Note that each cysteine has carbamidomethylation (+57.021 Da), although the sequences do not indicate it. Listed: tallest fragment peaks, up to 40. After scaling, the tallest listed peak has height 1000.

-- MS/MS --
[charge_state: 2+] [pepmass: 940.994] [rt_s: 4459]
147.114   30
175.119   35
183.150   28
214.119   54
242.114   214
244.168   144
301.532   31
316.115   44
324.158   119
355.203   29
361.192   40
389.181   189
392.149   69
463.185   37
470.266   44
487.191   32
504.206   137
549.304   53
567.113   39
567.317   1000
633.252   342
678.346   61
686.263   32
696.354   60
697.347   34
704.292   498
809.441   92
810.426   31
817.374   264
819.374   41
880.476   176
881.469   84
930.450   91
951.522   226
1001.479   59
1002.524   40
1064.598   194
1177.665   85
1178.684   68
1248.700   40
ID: [Formyl]-NVFDEAILAALEPPEPK [highly likely]
Modified residues: formylation on the N-terminus; Elemental formula: C86H133N19O28; Matched intensity: 89%; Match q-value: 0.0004; Neutral mass: 1879.973 Da; Residues the ladder does not order: N1-V2, P14-E15
Peak assignments: y1 = 147.114; a2 = 214.119; b2 = 242.114; y2 = 244.168; int. DEA = 316.115; int. EPP = 324.158; y3-H2O = 355.203; a3 = 361.192; b3 = 389.181; int. FDEA = 463.185; y4 = 470.266; b4-NH3 = 487.191; b4 = 504.206; y5-H2O = 549.304; y5 = 567.317; b5 = 633.252; y6-H2O = 678.346; y6 = 696.354; b6 = 704.292; y7 = 809.441; b7 = 817.374; y8 = 880.476; b8 = 930.450; y9 = 951.522; b9 = 1001.479; y10 = 1064.598; y11 = 1177.665; y12 = 1248.700

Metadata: The sample comes from Homo sapiens. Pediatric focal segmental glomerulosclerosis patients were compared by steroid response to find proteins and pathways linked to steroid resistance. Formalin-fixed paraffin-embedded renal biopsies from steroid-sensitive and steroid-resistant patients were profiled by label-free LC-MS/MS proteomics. The sample: material: kidney biopsy, formalin-fixed paraffin-embedded; clinical group: focal segmental glomerulosclerosis (children). Digestion of the proteins employed trypsin. Instrument: Q Exactive HF (fragmentation by HCD).